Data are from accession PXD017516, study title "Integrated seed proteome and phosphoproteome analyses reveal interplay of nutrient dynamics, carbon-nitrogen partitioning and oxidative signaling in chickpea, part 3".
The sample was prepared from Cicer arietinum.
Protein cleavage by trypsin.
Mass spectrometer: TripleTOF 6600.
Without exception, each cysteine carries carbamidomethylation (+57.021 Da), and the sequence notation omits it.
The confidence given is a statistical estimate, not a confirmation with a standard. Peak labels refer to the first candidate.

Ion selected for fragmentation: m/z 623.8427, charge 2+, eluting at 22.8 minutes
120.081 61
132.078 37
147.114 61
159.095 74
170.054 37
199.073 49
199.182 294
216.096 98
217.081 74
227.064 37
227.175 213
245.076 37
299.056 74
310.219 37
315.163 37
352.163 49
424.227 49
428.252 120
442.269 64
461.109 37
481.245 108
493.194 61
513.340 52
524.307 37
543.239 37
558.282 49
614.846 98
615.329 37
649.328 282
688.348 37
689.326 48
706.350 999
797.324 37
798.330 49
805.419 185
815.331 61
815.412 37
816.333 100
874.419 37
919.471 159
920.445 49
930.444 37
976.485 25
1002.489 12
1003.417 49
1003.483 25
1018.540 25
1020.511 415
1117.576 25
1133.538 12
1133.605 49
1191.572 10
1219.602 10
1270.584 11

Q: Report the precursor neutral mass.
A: Mass (neutral) 1245.671 Da, computed as (m/z − 1.00728) × 2.

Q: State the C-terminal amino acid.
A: K, that is, lysine.

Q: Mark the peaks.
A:
y1 147.114
y3 424.227
y4 481.245
y6 649.328
y7 706.350
y8 805.419
y9 919.471
y10 1020.511
y11 1133.605
b2 227.175
b4 442.269
y7-NH3 689.326
y10-H2O 1002.489
y10-NH3 1003.483
b3-H2O 310.219
b5-NH3 524.307
a2 199.182
precursor-H2O++ 614.846
precursor-NH3++ 615.329
int. LTNV 428.252

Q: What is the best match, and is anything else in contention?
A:
* ILTNVGPAGNYK (confidence 99%)

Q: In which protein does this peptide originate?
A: Subtilisin-like protease SBT1.7 (LOC101512994, A0A1S2YS81), residues 680 to 691.

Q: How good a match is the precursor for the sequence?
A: The calculated value is m/z 623.8431, and the resulting error is -0.7 ppm.

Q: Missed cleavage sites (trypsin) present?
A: None present.